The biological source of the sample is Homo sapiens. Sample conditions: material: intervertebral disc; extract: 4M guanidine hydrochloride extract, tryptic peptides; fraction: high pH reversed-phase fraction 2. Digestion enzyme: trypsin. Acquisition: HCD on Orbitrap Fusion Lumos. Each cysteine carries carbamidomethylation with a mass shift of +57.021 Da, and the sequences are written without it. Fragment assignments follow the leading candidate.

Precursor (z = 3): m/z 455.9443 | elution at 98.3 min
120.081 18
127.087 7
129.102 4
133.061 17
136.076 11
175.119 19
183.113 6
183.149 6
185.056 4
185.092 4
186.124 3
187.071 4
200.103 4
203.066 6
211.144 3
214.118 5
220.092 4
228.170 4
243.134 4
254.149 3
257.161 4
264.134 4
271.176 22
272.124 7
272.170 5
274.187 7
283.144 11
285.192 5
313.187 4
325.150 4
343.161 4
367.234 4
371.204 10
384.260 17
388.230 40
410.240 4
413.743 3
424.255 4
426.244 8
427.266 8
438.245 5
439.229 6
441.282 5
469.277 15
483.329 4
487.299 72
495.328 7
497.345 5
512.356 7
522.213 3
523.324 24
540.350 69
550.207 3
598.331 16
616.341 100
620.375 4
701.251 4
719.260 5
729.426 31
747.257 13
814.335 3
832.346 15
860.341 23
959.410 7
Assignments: y5 at 616.341, y4 at 487.299, b5 at 540.350, y3 at 388.230, y6 at 729.426, b5-NH3 at 523.324, b2 at 271.176, y1 at 175.119, b3 at 384.260, y5-H2O at 598.331, y3-NH3 at 371.204, b2-H2O++ at 127.087, y2 at 274.187, a5 at 512.356, int. PL-CO at 183.149, int. VN at 214.118, int. VNV at 313.187, int. EVN-H2O at 325.150, b4 at 483.329, b6-NH3 at 620.375, int. LE at 243.134, b3-NH3 at 367.234, y2-NH3 at 257.161, int. EVN at 343.161, int. VN-CO at 186.124, y7++ at 413.743, int. PL at 211.144, b2-NH3 at 254.149
First choice: (+43.01)-VKIVGPLEVNVR [85%]; alternatively VK(+43.01)IVGPLEVNVR [5%]
Molecular formula: C61H108N18O17; Backbone bonds with an ion: 10 of 11; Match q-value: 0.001; Precursor neutral mass: 1364.811 Da; Order not fixed by the main ion series: V1-K2